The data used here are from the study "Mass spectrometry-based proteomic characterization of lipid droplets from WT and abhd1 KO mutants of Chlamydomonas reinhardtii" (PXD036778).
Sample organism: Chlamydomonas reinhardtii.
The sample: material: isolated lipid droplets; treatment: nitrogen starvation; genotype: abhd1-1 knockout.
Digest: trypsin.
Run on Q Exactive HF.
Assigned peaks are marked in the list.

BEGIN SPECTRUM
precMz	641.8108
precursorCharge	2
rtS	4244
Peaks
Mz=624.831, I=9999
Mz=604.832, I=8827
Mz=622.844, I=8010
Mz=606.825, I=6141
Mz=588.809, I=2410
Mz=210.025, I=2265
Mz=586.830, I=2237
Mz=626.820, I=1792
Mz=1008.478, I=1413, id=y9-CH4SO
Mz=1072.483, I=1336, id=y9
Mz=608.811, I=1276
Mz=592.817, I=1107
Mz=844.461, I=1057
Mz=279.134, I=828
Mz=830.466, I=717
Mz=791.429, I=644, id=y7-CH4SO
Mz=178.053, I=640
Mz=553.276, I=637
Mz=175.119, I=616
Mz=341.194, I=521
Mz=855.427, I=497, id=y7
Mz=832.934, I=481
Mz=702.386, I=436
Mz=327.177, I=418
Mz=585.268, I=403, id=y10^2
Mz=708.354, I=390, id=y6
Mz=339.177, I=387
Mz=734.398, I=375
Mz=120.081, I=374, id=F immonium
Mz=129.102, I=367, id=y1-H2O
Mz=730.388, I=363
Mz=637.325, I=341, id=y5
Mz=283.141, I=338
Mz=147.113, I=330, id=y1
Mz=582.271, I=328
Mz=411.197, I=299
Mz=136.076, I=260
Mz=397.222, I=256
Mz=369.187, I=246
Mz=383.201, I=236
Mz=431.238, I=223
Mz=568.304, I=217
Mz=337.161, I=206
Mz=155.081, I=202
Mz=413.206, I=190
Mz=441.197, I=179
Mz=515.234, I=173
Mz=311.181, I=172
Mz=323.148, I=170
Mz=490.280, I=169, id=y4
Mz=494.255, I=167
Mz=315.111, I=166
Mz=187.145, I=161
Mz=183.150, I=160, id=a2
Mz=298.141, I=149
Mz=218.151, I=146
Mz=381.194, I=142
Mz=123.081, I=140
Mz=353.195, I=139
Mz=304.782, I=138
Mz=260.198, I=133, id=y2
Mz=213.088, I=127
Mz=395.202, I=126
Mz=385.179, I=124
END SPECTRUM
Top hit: LPGC(+57.02)FAM(+15.99)TELK
How sure: fairly confident
Also possible: nothing close
Mods: carbamidomethylation on C4 and oxidation on M7
Elemental formula: C56H91N13O17S2
Calculated mass: 1281.6097 Da
Explained intensity: 10%
Cleavages seen: 8 of 10
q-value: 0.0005
Source protein: Acyl-coenzyme A oxidase (CHLRE_05g232002v5, A0A2K3DRX6)
Location: 153-163
Residues the ladder does not order: G3-C4, T8-E9